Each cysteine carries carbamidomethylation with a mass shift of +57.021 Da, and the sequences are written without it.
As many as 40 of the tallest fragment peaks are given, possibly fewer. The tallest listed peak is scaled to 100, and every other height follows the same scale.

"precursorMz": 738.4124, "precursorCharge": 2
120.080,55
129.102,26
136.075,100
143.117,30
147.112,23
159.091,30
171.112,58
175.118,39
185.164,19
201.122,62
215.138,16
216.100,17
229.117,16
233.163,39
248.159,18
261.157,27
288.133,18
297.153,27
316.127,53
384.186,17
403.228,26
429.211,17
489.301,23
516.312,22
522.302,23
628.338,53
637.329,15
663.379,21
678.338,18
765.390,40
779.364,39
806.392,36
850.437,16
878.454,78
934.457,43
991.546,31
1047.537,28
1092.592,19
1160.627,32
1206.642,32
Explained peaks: 175.118 is y1; 522.302 is y4; 637.329 is y5; 765.390 is y6; 991.546 is y8; 1092.592 is y9; 1206.642 is y10; 171.112 is b2; 143.117 is a2; 136.075 is immonium Y
Putative IDs:
1. VAVNTLLQDYLAR: 0.99
Modifications: none | Molecular formula: C66H110N18O20 | Precursor mass error: -2.8 ppm | Explained intensity: 30% | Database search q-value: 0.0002
Further peaks fit a co-eluting peptide: LGEHNIDVLEGNEQFINAAK [z=3] - 147.112 is y1; 403.228 is y4; 516.312 is y5; 663.379 is y6; 779.364 is b7

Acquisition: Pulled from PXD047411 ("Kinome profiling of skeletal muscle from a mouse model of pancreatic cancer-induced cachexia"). organism=Mus musculus. Sample conditions: strain: C57BL/6J; material: quadriceps muscle; extract: multiplexed kinase inhibitor bead enrichment. Proteolysis: trypsin. Acquisition: HCD on Q Exactive HF.